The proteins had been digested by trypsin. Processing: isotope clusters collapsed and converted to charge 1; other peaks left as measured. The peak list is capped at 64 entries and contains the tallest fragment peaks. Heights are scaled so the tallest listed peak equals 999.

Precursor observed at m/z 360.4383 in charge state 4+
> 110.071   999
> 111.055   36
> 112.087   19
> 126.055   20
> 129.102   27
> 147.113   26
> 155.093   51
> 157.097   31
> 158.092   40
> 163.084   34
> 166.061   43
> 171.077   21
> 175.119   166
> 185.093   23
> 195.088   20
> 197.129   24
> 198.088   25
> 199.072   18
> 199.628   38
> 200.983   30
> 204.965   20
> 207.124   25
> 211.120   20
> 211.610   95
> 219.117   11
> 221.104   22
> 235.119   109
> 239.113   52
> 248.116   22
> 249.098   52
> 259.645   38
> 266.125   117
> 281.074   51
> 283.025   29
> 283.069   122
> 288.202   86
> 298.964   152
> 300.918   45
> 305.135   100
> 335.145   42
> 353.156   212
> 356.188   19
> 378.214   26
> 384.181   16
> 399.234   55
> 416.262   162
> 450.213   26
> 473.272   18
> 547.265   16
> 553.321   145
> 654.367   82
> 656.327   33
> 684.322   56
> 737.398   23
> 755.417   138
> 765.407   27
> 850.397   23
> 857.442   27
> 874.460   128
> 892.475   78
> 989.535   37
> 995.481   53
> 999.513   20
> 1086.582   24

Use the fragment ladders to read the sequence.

Taking the precursor at m/z 360.4383 with its charge of 4+, we get a neutral mass of 1437.724 Da.

y series (read from the C-terminus; start 19.018, water plus a proton):
y1 175.119: +156.101 = R
y2 288.202: +113.083 = L/I
y3 416.262: +128.060 = Q
y4 553.321: +137.059 = H
y5 654.367: +101.046 = T
y6 755.417: +101.050 = T
y7 892.475: +137.058 = H
y8 989.535: +97.060 = P
y9 1086.582: +97.047 = P
The gap from the last y ion to the whole peptide (MH+) is 352.15, which corresponds to a gap that this step does not resolve

b ladder from the N-terminus, baseline proton = 1.007:
b2 266.125: +265.118 = a mass that would fit H + Q
b3 353.156: +87.031 = S
b4 450.213: +97.057 = P
b5 547.265: +97.052 = P
b6 684.322: +137.057 = H

These singly charged ions give only part of the sequence: [265.118]SPPHTTHQLR. I and L are not distinguished.

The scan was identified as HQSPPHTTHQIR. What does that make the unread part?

265.118 Da is HQ, whose residues add up to 265.117.
Its calculated mass is 1437.723 Da, and the precursor gives 1437.724.

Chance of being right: 0.99
Explained peaks: 110.071: imm H, 112.087: imm R-NH3, 157.097: SP-CO internal, 158.092: y1-NH3, 175.119: y1, 185.093: SP internal, 207.124: PH-CO internal, 211.120: HT-CO internal, 221.104: HT-H2O internal, 235.119: PH internal, 239.113: HT internal, 248.116: b2-H2O, 249.098: b2-NH3, 266.125: b2, 288.202: y2, 335.145: b3-H2O, 353.156: b3, 378.214: y6^2, 384.181: b7-H2O^2, 399.234: y3-NH3, 416.262: y3, 450.213: b4, 547.265: b5, 553.321: y4, 654.367: y5, 656.327: a6, 684.322: b6, 755.417: y6, 874.460: y7-H2O, 892.475: y7, 989.535: y8, 1086.582: y9